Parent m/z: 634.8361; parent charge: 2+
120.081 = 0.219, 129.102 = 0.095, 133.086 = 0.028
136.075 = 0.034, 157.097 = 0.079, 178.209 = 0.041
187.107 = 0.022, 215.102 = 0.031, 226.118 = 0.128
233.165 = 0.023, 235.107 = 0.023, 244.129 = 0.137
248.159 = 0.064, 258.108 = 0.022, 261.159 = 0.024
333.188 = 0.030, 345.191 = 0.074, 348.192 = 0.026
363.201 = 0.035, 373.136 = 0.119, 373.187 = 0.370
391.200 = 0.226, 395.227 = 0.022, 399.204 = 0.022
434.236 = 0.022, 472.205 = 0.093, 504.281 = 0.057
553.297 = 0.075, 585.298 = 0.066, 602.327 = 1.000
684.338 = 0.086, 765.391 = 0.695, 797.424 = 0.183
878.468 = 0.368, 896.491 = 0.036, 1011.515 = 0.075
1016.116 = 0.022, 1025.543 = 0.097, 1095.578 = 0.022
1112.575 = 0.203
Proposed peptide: (carb)-LSFLYPATTGR
Probability correct: 90%
Modifications: carbamylation on the N-terminus
Formula: C58H89N15O17
Monoisotopic mass: 1267.6561 Da
Precursor error: +1.2 ppm
Explained intensity: 79%
Bonds covered: 7 of 10
Neutral mass: 1267.658 Da
Assignments: 333.188: y3; 434.236: y4; 602.327: y6; 765.391: y7; 878.468: y8; 1025.543: y9; 1112.575: y10; 157.097: b1; 244.129: b2; 391.200: b3; 504.281: b4; 585.298: y6-NH3; 226.118: b2-H2O; 373.187: b3-H2O; 129.102: a1; 363.201: a3; 233.165: int(FL-CO); 235.107: int(SF); 261.159: int(FL); 348.192: int(SFL); 120.081: immonium F; 136.075: immonium Y

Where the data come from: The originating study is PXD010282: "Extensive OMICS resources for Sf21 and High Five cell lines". Species in the dataset: Spodoptera frugiperda and Trichoplusia ni. Conditions of this sample: strain: High Five; material: cells; extract: tryptic peptides, high pH reversed-phase prefractionated; method: MaxQuant Andromeda peak list, HCD FTMS. Enzyme used for proteolysis: trypsin. Fragments with a clear isotope pattern were recalculated as singly charged ions.